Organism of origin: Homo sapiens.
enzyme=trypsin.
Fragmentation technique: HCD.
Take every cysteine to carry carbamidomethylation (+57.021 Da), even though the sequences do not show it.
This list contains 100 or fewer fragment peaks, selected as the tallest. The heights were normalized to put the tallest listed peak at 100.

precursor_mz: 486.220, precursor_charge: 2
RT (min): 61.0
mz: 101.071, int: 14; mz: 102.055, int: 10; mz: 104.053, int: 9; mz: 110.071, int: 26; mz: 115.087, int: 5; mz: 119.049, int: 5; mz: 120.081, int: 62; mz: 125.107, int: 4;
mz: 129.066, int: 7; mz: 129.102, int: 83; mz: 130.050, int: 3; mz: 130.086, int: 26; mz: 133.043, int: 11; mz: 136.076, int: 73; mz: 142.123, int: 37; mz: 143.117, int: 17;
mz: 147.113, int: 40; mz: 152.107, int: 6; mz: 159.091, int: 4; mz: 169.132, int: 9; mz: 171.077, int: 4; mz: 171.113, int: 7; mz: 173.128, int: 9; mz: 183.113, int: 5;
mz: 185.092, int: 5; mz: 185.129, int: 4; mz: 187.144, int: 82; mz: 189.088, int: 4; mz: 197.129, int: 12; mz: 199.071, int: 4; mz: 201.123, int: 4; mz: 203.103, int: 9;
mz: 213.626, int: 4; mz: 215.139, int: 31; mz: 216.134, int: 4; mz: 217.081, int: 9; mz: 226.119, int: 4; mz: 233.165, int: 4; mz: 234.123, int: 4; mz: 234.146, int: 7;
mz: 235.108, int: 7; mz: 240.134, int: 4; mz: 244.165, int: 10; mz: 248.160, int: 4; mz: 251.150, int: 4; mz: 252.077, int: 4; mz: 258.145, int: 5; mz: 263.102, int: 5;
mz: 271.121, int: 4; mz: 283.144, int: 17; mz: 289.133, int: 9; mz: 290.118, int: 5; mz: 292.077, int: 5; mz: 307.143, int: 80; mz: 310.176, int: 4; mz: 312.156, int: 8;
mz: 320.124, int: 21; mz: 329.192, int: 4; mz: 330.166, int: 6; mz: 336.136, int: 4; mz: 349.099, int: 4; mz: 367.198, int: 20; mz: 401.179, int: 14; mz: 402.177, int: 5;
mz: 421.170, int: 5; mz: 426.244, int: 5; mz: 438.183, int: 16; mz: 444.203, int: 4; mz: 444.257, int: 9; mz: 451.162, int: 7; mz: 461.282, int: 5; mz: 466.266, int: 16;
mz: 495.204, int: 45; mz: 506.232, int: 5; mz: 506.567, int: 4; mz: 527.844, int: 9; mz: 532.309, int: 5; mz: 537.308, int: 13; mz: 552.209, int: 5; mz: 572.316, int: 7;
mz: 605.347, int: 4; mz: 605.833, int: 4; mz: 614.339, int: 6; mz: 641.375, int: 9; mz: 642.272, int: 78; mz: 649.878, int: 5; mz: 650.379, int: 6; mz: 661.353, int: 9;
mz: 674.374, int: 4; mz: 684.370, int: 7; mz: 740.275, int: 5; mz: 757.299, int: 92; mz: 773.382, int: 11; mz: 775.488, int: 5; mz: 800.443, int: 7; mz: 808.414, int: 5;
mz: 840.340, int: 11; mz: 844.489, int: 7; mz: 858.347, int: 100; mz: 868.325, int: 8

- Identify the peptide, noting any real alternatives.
  ITDFGMCK (prob. 0.99)

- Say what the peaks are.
  147.113 y1
307.143 y2
438.183 y3
495.204 y4
642.272 y5
757.299 y6
858.347 y7
215.139 b2
330.166 b3
129.102 y1-H2O
130.086 y1-NH3
289.133 y2-H2O
290.118 y2-NH3
740.275 y6-NH3
840.340 y7-H2O
197.129 b2-H2O
312.156 b3-H2O
187.144 a2
189.088 int TD-CO
199.071 int TD-H2O
217.081 int TD
235.108 int DF-CO
263.102 int DF
292.077 int MC
320.124 int DFG
336.136 int FGM
349.099 int GMC
421.170 int TDFG
451.162 int DFGM
104.053 immonium M
120.081 immonium F
133.043 immonium C(cam)

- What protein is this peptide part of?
  Protein kinase C gamma type (PRKCG, P05129), residues 496 to 503.

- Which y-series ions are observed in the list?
  y1, y2, y3, y4, y5, y6 and y7.

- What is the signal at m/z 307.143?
  m/z 307.143 is labelled y2, which refers to the last 2 residues (CK), charge 1+.